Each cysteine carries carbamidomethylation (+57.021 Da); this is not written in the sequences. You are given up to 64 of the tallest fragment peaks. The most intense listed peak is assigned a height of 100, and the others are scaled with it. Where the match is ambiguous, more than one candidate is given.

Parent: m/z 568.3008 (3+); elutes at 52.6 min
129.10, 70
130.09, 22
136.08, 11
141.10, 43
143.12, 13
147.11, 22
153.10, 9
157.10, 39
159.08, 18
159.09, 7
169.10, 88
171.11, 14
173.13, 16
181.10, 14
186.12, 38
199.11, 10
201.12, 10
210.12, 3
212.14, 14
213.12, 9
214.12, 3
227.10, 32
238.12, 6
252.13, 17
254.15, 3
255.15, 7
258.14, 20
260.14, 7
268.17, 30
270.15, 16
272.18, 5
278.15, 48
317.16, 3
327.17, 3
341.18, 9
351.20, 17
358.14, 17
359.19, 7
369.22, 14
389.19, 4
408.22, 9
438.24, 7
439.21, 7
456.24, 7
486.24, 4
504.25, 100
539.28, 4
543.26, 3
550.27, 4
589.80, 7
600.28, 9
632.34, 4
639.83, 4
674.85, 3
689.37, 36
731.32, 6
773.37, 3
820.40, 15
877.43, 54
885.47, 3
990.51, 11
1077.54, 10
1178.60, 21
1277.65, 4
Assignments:
  147.11 y1+ +K
  278.15 y2+ +M
  504.25 y4+ +PE
  632.34 y5+ +K
  689.37 y6+ +G
  820.40 y7+ +M
  877.43 y8+ +G
  439.21 y8++
  990.51 y9+ +L
  1077.54 y10+ +S
  539.28 y10++
  1178.60 y11+ +T
  589.80 y11++
  1277.65 y12+ +V
  674.85 y13++ +A
  157.10 b2+ +VG
  258.14 b3+ +T
  130.09 y1-NH3+
  260.14 y2-H2O+
  389.19 y3-H2O+
  486.24 y4-H2O+
  408.22 b5-H2O+
  129.10 a2+
  141.10 int. PA-CO
  143.12 int. AV-CO
  159.08 int. GT
  169.10 int. PA
  171.11 int. AV
  173.13 int. VT-CO
  181.10 int. TP-H2O
  186.12 int. GK
  199.11 int. TP
  201.12 int. VT
  227.10 int. PE
  252.13 int. TPA-H2O
  268.17 int. PAV
  270.15 int. TPA
  317.16 int. MGK
  327.17 int. GTPA
  358.14 int. PEM
  359.19 int. AVTS
  369.22 int. TPAV
  456.24 int. PAVTS
Potential peptides:
#1 VGTPAVTSLGMGKPEMK - 99%
Molecular formula: C73H127N19O23S2; Calculated mass: 1701.8794 Da; Error: +0.7 ppm; Bond coverage: 14 of 16; Protein: Serine hydroxymethyltransferase (glyA, Q73JA7); Organism: Treponema denticola; Measured neutral mass: 1701.881 Da; Order not fixed by the main ion series: V1-G2, P14-E15

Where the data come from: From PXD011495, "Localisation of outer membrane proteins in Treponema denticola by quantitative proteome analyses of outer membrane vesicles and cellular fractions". Sample origin: Treponema denticola ATCC 35405. Recorded for this sample: strain: ATCC 35405. Proteins were cut into peptides with trypsin. Acquisition instrument: Q Exactive.